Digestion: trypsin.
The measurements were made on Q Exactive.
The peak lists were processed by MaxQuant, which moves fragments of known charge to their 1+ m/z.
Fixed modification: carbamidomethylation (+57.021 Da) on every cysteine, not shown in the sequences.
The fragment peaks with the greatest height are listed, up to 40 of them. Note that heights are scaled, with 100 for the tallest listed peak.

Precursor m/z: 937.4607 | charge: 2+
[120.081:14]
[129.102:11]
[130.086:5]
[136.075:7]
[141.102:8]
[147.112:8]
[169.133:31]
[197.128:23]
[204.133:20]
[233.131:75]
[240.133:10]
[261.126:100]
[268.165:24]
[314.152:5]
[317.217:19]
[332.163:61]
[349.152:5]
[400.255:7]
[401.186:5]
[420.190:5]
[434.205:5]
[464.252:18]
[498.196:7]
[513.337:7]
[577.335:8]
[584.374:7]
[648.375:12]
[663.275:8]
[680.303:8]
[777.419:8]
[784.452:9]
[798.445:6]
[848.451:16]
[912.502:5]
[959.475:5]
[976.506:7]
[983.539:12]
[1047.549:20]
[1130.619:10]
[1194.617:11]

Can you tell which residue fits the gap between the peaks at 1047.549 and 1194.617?
The residue matching the gap of 147.068 is phenylalanine (F), residue mass 147.068.

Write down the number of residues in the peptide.
17 residues in total.

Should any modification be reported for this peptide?
Yes. The peptide carries the following: oxidation on M1 and oxidation on M14.

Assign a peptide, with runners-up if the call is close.
M[+15.9949]LASNFFAQAEALM[+15.9949]LGK
Match confidence: very strong, 99%

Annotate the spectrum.
147.11: y1, 204.13: y2, 317.22: y3, 464.25: y4, 577.34: y5, 648.38: y6, 777.42: y7, 848.45: y8, 976.51: y9, 1047.55: y10, 1194.62: y11, 261.13: b2, 332.16: b3, 680.30: b6, 129.10: y1-H2O, 130.09: y1-NH3, 400.26: y4-CH4SO, 513.34: y5-CH4SO, 584.37: y6-CH4SO, 784.45: y8-CH4SO, 959.48: y9-NH3, 1130.62: y11-CH4SO, 197.13: b2-CH4SO, 268.17: b3-CH4SO, 314.15: b3-H2O, 401.19: b4-H2O, 663.28: b6-NH3, 233.13: a2, 349.15: SNF internal, 420.19: ASNF internal, 120.08: imm. F

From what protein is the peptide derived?
Glucose-6-phosphate isomerase (DASC09_046100, A0AAV5QQR8, Saccharomycopsis crataegensis), residues 434 to 450.